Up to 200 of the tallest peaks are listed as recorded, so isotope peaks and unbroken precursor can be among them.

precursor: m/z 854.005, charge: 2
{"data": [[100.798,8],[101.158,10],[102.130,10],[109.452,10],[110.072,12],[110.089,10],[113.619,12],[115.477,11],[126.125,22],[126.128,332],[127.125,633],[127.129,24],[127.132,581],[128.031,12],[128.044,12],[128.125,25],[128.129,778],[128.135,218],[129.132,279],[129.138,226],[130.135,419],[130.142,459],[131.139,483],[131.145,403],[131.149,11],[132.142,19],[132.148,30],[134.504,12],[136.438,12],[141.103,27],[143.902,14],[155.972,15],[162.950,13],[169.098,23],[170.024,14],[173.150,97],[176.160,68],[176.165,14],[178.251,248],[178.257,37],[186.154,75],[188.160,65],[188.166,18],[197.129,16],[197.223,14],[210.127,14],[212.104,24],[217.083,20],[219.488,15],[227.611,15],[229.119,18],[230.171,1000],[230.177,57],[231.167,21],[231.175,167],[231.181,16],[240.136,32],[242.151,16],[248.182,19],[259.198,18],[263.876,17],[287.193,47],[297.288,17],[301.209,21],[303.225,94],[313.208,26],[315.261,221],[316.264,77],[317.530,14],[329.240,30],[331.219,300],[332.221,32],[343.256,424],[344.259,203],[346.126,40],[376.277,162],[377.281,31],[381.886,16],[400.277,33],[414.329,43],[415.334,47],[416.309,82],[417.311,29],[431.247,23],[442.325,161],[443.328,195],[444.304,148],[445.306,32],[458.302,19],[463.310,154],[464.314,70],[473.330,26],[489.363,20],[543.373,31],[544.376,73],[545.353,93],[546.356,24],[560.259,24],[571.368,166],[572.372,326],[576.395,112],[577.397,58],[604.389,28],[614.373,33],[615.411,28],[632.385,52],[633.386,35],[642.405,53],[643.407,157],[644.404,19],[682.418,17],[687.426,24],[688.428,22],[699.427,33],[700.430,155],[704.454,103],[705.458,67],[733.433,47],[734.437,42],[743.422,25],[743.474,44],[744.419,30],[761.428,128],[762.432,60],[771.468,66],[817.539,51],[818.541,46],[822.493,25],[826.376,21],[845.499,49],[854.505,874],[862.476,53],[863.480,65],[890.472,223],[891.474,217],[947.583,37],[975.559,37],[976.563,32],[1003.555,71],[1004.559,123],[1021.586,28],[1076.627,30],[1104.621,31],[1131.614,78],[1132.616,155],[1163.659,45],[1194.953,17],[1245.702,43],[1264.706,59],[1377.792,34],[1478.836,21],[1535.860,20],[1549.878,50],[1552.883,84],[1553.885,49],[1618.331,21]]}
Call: (tmt)-TITSEEIQLSK(tmt), 99%
Mods: a TMT 6/10/11-plex tag on the N-terminus and a TMT 6/10/11-plex tag on K11
Monoisotopic mass: 1705.9868 Da
Bond coverage: 10 of 10
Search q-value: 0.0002
From protein: Sigma54 specific transcriptional regulator, Fis family (Dhaf_0306, B8G0V4)
Species: Desulfitobacterium hafniense
Observed mass: 1705.995 Da
Residues whose order the peaks leave open: none
Interpreted peaks: 230.17 -> whole tag | 128.13 -> tag reporter | 127.13 -> tag reporter | 127.13 -> tag reporter | 131.14 -> tag reporter | 130.14 -> tag reporter | 130.14 -> tag reporter | 131.15 -> tag reporter | 126.13 -> tag reporter | 331.22 -> b1+ | 129.13 -> tag reporter | 129.14 -> tag reporter | 890.47 -> b6+ | 128.14 -> tag reporter | 891.47 -> b6+ isotope | 231.18 -> whole tag isotope | 376.28 -> y1+ | 463.31 -> y2+ | 444.30 -> b2+ | 761.43 -> b5+ | 576.40 -> y3+ | 704.45 -> y4+ | 303.23 -> a1+ | 545.35 -> b3+ | 416.31 -> a2+ | 1131.61 -> b8+ | 1003.56 -> b7+ | 464.31 -> y2+ isotope | 705.46 -> y4+ isotope | 762.43 -> b5+ isotope | 577.40 -> y3+ isotope | 862.48 -> a6+ | 632.39 -> b4+ | 817.54 -> y5+ | 845.50 -> prec-NH3++ | 733.43 -> a5+ | 818.54 -> y5+ isotope | 1245.70 -> y9-H2O+ | 734.44 -> a5+ isotope | 346.13 -> int SEE | 975.56 -> a7+ | 633.39 -> b4+ isotope | 614.37 -> b4-H2O+ | 445.31 -> b2+ isotope | 976.56 -> a7+ isotope | 332.22 -> b1+ isotope | 377.28 -> y1+ isotope | 132.15 -> tag reporter isotope | 417.31 -> a2+ isotope | 604.39 -> a4+ | 128.13 -> tag reporter | 743.42 -> b5-H2O+ | 546.36 -> b3+ isotope | 687.43 -> y4-NH3+ | 127.13 -> tag reporter | 126.13 -> tag reporter | 688.43 -> y4-NH3+ isotope | 132.14 -> tag reporter isotope | 131.15 -> tag reporter

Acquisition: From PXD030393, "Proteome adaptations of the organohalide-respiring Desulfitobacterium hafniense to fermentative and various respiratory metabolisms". The material is from Desulfitobacterium hafniense DCB-2. The enzyme used for digestion was trypsin. Peptides were fragmented with HCD and the spectra were recorded on Orbitrap Fusion Lumos.